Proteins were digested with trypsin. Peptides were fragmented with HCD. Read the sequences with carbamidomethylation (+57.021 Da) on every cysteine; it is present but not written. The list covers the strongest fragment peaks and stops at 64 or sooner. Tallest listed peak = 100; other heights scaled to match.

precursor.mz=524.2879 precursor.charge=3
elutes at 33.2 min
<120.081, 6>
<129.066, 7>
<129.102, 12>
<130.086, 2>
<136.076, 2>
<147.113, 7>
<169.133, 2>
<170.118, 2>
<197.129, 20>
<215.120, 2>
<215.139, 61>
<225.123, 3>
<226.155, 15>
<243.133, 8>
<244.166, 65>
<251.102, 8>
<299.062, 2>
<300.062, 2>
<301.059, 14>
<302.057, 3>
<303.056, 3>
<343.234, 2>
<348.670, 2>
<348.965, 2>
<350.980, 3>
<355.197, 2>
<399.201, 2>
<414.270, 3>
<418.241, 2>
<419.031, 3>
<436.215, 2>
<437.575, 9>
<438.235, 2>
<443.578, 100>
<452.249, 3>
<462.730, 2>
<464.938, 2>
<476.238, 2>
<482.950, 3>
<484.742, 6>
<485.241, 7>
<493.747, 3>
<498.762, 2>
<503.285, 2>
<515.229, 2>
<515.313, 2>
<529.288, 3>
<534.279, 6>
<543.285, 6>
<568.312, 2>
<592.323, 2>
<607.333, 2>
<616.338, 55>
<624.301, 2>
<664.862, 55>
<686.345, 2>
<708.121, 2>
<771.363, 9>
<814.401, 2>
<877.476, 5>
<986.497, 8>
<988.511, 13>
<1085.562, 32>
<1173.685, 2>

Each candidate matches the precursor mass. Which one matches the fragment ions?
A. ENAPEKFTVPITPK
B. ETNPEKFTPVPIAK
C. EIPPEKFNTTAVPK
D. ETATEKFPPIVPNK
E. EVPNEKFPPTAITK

C, that is, EIPPEKFNTTAVPK.

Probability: 0.99
Peak annotations:
- immonium F, 120.081
- y(1)-H2O+, 129.102
- y(1)-NH3+, 130.086
- y(1)+, 147.113
- internal-VP-CO, 169.133
- internal-VP, 197.129
- a(2)+, 215.139
- b(2)-H2O+, 225.123
- y(2)-H2O+, 226.155
- b(2)+, 243.133
- y(2)+, 244.166
- y(3)+, 343.234
- internal-PEK, 355.197
- y(4)+, 414.270
- y(12)+++, 443.578
- internal-PPEK, 452.249
- y(9)++, 503.285
- y(5)+, 515.313
- y(11)-H2O++, 607.333
- y(11)++, 616.338
- y(12)++, 664.862
- y(8)+, 877.476